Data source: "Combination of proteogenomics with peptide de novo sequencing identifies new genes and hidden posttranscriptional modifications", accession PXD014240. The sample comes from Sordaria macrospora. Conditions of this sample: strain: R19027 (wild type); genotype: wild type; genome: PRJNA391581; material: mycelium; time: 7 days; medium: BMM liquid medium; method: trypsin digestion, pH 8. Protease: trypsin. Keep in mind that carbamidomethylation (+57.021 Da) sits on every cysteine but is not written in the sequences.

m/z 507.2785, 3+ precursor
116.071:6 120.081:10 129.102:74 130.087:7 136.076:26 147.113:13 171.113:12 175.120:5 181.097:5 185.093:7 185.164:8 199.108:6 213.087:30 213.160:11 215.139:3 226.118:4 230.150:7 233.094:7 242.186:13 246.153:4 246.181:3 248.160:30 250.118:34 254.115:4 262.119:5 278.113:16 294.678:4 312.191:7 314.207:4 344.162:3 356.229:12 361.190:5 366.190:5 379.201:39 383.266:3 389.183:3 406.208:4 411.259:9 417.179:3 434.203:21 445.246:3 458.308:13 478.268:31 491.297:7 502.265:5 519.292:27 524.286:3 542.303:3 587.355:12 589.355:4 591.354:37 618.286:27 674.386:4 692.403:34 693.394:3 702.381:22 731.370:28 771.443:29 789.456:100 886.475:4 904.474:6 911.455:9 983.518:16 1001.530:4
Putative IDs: {"LKNYPDPTLVMTK": "99%"}
Theoretical neutral mass: 1518.8116 Da
Intensity explained: 83%
Bond coverage: 11 of 12
Protein's organism: Sordaria macrospora
Fragment assignments:
147.113: y1
248.160: y2
379.201: y3
478.268: y4
591.354: y5
692.403: y6
789.456: y7
904.474: y8
1001.530: y9
242.186: b2
356.229: b3
519.292: b4
731.370: b6
366.190: b6++
129.102: y1-H2O
130.087: y1-NH3
230.150: y2-H2O
116.071: y2-NH3++
361.190: y3-H2O
181.097: y3-H2O++
674.386: y6-H2O
771.443: y7-H2O
886.475: y8-H2O
983.518: y9-H2O
502.265: b4-NH3
406.208: b7-NH3++
911.455: b8-H2O
491.297: a4
171.113: PT-CO internal
185.093: PD-CO internal
185.164: LV-CO internal
199.108: PT internal
213.087: PD internal
213.160: LV internal
215.139: TL internal
233.094: MT internal
250.118: NY-CO internal
278.113: NY internal
312.191: PTL internal
314.207: TLV internal
411.259: PTLV internal
445.246: TLVM internal
542.303: PTLVM internal
136.076: Imm-Y